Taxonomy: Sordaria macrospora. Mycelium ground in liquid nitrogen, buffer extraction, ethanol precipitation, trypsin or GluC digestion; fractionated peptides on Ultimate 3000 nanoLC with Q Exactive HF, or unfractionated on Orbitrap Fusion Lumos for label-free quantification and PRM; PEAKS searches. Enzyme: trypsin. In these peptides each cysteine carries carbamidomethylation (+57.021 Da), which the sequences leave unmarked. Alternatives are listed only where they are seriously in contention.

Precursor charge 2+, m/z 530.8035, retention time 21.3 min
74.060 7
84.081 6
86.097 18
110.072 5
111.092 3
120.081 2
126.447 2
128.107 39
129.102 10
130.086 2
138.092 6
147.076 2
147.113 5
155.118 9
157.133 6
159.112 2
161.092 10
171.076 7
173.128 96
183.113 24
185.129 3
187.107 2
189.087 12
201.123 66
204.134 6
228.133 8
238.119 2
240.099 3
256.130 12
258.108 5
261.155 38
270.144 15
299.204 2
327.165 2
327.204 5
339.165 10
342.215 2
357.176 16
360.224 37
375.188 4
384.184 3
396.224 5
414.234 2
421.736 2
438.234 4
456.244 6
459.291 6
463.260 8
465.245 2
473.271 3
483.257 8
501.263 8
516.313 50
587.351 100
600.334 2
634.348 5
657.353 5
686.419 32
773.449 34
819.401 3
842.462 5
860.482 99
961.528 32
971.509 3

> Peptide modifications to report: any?
None.

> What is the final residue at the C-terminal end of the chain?
Lysine, written K.

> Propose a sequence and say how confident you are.
VTSSVAGVVGGK
Match probability: 99%

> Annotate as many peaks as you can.
147.113 → y1
204.134 → y2
261.155 → y3
360.224 → y4
459.291 → y5
516.313 → y6
587.351 → y7
686.419 → y8
773.449 → y9
860.482 → y10
961.528 → y11
201.123 → b2
375.188 → b4
129.102 → y1-18
130.086 → y1-17
187.107 → y2-17
342.215 → y4-18
421.736 → y10-18^2+
183.113 → b2-18
270.144 → b3-18
357.176 → b4-18
456.244 → b5-18
173.128 → a2
161.092 → internal-TS-28
171.076 → internal-TS-18
189.087 → internal-TS
228.133 → internal-VAG
327.204 → internal-VAGV
74.060 → immonium T
84.081 → immonium K-17

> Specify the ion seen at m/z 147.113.
The ion observed at m/z 147.113 is y1. It represents the last residue (K), charge 1+.